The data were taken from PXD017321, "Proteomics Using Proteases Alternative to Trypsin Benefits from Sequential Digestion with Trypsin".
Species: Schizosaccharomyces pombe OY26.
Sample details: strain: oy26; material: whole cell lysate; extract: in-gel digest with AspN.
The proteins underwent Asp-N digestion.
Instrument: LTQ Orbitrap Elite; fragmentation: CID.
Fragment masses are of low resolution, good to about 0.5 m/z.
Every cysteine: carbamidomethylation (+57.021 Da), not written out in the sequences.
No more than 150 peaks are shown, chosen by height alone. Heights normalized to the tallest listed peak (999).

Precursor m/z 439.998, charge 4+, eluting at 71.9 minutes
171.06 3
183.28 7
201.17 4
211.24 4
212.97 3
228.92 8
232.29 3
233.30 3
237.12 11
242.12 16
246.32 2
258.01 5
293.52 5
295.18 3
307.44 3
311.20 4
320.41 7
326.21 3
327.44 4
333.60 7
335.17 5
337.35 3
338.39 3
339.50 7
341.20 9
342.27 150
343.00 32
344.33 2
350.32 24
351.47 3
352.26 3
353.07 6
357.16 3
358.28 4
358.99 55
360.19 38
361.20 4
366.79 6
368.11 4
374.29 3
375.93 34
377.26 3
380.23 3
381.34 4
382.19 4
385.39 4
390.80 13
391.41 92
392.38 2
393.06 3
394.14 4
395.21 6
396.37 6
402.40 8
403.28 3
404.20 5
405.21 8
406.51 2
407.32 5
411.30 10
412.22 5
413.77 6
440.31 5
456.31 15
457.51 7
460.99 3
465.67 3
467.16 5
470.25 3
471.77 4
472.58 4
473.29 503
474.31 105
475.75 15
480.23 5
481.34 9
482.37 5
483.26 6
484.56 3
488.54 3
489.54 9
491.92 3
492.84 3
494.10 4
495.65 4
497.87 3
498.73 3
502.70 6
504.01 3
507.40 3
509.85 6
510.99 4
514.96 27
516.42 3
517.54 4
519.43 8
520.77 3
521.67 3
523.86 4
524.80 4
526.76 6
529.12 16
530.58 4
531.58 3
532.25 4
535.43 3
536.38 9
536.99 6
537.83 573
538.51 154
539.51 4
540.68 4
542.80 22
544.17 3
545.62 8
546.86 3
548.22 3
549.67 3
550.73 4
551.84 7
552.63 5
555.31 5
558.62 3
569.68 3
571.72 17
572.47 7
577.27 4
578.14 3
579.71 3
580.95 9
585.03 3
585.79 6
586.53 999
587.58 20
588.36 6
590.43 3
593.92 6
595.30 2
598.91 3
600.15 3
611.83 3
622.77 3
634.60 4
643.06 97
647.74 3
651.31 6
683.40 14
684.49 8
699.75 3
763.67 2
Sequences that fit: {"DGRTIRYPDPLIKVN": "very strong"}
Modifications: none; Elemental formula: C78H129N23O23; Monoisotopic mass: 1755.9632 Da; Bond coverage: 3 of 14; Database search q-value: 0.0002; Precursor neutral mass: 1755.963 Da; Residues the ladder does not order: D1-R6, Y7-D9, P10-L11, I12-N15
What each peak is: 586.53: b(10)++ or y(5) | 537.83: b(9)++ | 473.29: y(4) | 342.27: y(6)++ or y(3)-H2O | 474.31: y(4) isotope | 643.06: b(11)++ | 391.41: b(10)+++ or y(7)-NH3++ | 358.99: b(9)+++ | 350.32: b(6)++